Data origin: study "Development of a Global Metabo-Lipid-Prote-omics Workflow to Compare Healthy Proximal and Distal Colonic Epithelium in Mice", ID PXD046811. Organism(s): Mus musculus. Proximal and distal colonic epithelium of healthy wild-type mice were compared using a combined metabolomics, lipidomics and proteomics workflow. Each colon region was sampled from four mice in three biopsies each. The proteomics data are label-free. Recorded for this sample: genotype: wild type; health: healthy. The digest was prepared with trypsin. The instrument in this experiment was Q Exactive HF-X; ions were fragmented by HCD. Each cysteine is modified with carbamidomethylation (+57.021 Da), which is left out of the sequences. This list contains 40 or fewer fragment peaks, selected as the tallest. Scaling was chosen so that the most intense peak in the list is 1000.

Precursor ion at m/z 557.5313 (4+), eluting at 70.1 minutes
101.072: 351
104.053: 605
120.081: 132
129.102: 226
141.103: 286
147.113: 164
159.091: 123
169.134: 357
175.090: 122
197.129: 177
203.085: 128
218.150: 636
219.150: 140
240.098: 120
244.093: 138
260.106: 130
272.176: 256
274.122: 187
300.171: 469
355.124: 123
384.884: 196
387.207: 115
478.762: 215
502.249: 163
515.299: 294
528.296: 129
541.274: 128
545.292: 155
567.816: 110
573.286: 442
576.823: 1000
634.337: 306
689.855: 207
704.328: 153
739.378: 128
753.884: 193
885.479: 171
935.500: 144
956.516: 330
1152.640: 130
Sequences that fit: {"LWMAAMQQDPVASSHKIDAK": "99%"}
Monoisotopic mass: 2226.0925 Da
Precursor mass error: +1.6 ppm
Protein match: Glutathione S-transferase omega-1 (Gsto1, O09131)
Order not shown by the fragments: L1-W2, M3-A4, S13-D18
Assignments: imm(Q) (101.07) | imm(M) (104.05) | y1-H2O (129.10) | y1 (147.11) | imm(W) (159.09) | int. PV-CO (169.13) | int. MA-CO (175.09) | int. PV (197.13) | int. MA (203.09) | y2 (218.15) | int. QD (244.09) | int. MQ (260.11) | a2 (272.18) | int. MAA (274.12) | b2 (300.17) | y11(3+) (384.88) | y9(2+) (478.76) | b4 (502.25) | y10(2+) (528.30) | a5 (545.29) | y11-H2O(2+) (567.82) | b5 (573.29) | y11(2+) (576.82) | y12(2+) (634.34) | y13-NH3(2+) (689.86) | b6 (704.33) | y14-NH3(2+) (753.88) | y8 (885.48) | y9 (956.52) | y11 (1152.64)